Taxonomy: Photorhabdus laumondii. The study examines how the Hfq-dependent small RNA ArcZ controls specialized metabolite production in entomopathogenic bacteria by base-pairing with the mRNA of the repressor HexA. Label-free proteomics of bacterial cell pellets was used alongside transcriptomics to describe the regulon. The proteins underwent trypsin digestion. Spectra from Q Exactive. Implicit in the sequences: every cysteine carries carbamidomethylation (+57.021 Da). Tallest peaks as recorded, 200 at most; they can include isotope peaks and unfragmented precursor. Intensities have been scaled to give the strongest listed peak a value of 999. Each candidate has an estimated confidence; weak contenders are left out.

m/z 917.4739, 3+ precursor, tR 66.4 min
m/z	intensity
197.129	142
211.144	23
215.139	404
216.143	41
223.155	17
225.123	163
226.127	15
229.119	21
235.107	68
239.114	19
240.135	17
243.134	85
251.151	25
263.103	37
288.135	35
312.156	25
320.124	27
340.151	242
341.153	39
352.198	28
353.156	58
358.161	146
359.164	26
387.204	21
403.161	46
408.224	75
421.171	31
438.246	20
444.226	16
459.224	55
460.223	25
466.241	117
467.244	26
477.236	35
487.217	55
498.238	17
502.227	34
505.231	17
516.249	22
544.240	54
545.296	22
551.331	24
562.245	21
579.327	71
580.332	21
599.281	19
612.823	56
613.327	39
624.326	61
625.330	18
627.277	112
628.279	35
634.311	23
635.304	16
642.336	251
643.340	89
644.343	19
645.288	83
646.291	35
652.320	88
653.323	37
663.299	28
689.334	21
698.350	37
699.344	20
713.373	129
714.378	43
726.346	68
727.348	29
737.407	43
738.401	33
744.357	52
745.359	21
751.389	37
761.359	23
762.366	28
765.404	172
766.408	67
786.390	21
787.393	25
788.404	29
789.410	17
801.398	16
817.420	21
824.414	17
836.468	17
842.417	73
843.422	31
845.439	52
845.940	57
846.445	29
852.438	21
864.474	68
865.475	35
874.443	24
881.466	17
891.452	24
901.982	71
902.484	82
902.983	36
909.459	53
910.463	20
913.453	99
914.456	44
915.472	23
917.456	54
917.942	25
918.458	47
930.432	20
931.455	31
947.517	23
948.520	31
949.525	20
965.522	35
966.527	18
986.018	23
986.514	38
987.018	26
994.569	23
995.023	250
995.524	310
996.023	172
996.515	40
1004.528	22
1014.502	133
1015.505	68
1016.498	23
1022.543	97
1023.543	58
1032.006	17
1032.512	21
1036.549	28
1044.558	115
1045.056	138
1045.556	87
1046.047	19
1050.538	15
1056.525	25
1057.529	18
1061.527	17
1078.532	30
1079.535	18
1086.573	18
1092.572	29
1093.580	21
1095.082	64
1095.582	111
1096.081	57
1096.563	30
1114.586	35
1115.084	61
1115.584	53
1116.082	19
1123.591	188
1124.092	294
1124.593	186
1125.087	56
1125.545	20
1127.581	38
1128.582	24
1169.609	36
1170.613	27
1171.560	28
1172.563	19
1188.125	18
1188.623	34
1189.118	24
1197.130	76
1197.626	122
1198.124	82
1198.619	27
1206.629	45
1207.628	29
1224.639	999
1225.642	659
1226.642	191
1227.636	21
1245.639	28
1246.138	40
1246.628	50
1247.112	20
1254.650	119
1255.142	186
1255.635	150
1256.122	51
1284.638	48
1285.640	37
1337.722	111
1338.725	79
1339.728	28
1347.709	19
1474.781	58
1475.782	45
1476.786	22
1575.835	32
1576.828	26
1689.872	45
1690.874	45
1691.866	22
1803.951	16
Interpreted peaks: y4 at 408.224; y6 at 642.336; y7 at 713.373; y8 at 842.417; y9 at 913.453; y10 at 1014.502; y11 at 1127.581; y12 at 1224.639; y12++ at 612.823; y13 at 1337.722; y14 at 1474.781; y15 at 1575.835; y16 at 1689.872; y16++ at 845.439; y17++ at 901.982; y18++ at 995.023; y19++ at 1044.558; y20++ at 1095.082; y21++ at 1123.591; y22++ at 1197.130; y23++ at 1254.650; b2 at 243.134; b3 at 358.161; b4 at 505.231; b5 at 562.245; b6 at 663.299; b7 at 762.366; b9 at 1061.527; y12-H2O at 1206.629; y18-H2O++ at 986.018; y18-NH3++ at 986.514; y20-NH3++ at 1086.573; y21-H2O++ at 1114.586; y21-NH3++ at 1115.084; y22-H2O++ at 1188.125; y23-H2O++ at 1245.639; b2-H2O at 225.123; b3-H2O at 340.151; b4-H2O at 487.217; b5-H2O at 544.240; b6-H2O at 645.288; b7-H2O at 744.357; b8-H2O at 930.432; a2 at 215.139; a4 at 477.236; a6 at 635.304; internal IP at 211.144; internal HI-CO at 223.155; internal LD at 229.119; internal DF-CO at 235.107; internal TH at 239.114; internal HI at 251.151; internal DF at 263.103; internal DFG at 320.124; internal THI at 352.198; internal NTH at 353.156; internal TVW at 387.204; internal DFGT at 421.171; internal GTVW at 444.226; internal INTH at 466.241; a2 M+1 at 216.143; b2-H2O M+1 at 226.127; b3-H2O M+1 at 341.153; b3 M+1 at 359.164; internal INTH M+1 at 467.244; y12++ M+1 at 613.327; y6 M+1 at 643.340; y6 M+2 at 644.343; b6-H2O M+1 at 646.291; y7 M+1 at 714.378; b7-H2O M+1 at 745.359; y8 M+1 at 843.422; y16++ M+1 at 845.940; y16++ M+2 at 846.445; y17++ M+1 at 902.484; y17++ M+2 at 902.983; y9 M+1 at 914.456; y9 M+2 at 915.472; y18-NH3++ M+1 at 987.018; y18++ M+1 at 995.524; y18++ M+2 at 996.023; y18++ M+3 at 996.515; y10 M+1 at 1015.505; y10 M+2 at 1016.498; y19++ M+1 at 1045.056; y19++ M+2 at 1045.556; y19++ M+3 at 1046.047; y20++ M+1 at 1095.582; y20++ M+2 at 1096.081; y21-NH3++ M+1 at 1115.584; y21-NH3++ M+2 at 1116.082; y21++ M+1 at 1124.092; y21++ M+2 at 1124.593; y21++ M+3 at 1125.087; y11 M+1 at 1128.582; y22-H2O++ M+1 at 1188.623; y22-H2O++ M+2 at 1189.118; y22++ M+1 at 1197.626; y22++ M+2 at 1198.124; y22++ M+3 at 1198.619; y12-H2O M+1 at 1207.628; y12 M+1 at 1225.642; y12 M+2 at 1226.642; y12 M+3 at 1227.636; y23-H2O++ M+1 at 1246.138; y23-H2O++ M+2 at 1246.628; y23-H2O++ M+3 at 1247.112; y23++ M+1 at 1255.142; y23++ M+2 at 1255.635; y23++ M+3 at 1256.122; y13 M+1 at 1338.725; y13 M+2 at 1339.728; y14 M+1 at 1475.782; y14 M+2 at 1476.786; y15 M+1 at 1576.828; y16 M+1 at 1690.874; y16 M+2 at 1691.866
Peptide call: ELDFGTVWINTHIPLTAEAPHGGFK (confidence 0.99)
PTMs: none; Theoretical neutral mass: 2749.3864 Da; Bonds covered: 19 of 24; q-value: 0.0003; Protein match: Salicylaldehyde dehydrogenase (GPY51_03970, A0A6L9JIT4); Location: 425-449; Organism: Photorhabdus laumondii; Neutral mass: 2749.400 Da; Order not fixed by the main ion series: E1-L2, P20-H21, G22-K25